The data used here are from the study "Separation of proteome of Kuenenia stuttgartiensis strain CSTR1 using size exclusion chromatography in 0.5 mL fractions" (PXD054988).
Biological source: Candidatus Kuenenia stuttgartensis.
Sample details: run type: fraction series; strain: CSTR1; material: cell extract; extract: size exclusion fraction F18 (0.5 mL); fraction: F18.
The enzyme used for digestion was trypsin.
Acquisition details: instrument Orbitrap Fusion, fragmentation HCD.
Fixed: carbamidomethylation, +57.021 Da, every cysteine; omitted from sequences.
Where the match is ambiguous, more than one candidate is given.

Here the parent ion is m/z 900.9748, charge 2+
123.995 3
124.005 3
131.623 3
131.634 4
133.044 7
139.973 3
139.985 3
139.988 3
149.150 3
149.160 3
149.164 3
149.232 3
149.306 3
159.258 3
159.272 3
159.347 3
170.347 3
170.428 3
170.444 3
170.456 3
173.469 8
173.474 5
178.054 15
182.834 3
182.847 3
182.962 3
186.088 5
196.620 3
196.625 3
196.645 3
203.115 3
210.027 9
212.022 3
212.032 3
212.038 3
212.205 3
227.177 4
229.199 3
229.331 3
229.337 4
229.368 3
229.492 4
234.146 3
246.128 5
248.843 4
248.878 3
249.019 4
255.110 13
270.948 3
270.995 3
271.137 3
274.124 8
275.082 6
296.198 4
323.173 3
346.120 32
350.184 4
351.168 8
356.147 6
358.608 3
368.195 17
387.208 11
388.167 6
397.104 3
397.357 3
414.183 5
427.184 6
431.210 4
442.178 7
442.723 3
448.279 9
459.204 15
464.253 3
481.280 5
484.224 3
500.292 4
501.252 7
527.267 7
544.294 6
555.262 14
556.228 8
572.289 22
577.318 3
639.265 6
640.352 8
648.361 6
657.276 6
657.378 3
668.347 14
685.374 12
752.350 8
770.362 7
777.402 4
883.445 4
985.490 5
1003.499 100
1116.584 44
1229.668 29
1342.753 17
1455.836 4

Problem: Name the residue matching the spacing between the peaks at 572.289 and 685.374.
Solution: The match is leucine or isoleucine (L/I): gap 113.085, residue mass 113.084.

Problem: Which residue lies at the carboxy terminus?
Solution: K, lysine.

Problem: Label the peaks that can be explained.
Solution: 234.15 [y2 +SK] | 448.28 [y4 +TL] | 577.32 [y5 +E] | 648.36 [y6 +A] | 777.40 [y7 +E] | 1003.50 [y9 +PE] | 1116.58 [y10 +I] | 1229.67 [y11 +I] | 1342.75 [y12 +L] | 1455.84 [y13 +L] | 186.09 [b2 +AN] | 346.12 [b3 +C] | 459.20 [b4 +L] | 572.29 [b5 +L] | 685.37 [b6 +I] | 985.49 [y9-H2O] | 442.18 [b4-NH3] | 555.26 [b5-NH3] | 668.35 [b6-NH3] | 431.21 [a4] | 544.29 [a5] | 657.38 [a6] | 227.18 [int LL] | 246.13 [int CL-CO] | 274.12 [int CL] | 275.08 [int NC] | 356.15 [int PEE] | 387.21 [int CLL] | 388.17 [int NCL] | 427.18 [int PEEA] | 500.29 [int CLLI] | 501.25 [int NCLL] | 556.23 [int PEEAE] | 657.28 [int PEEAET] | 133.04 [immonium C(cam)]

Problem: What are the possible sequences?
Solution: ANCLLIIPEEAETLSK
Confidence: 99%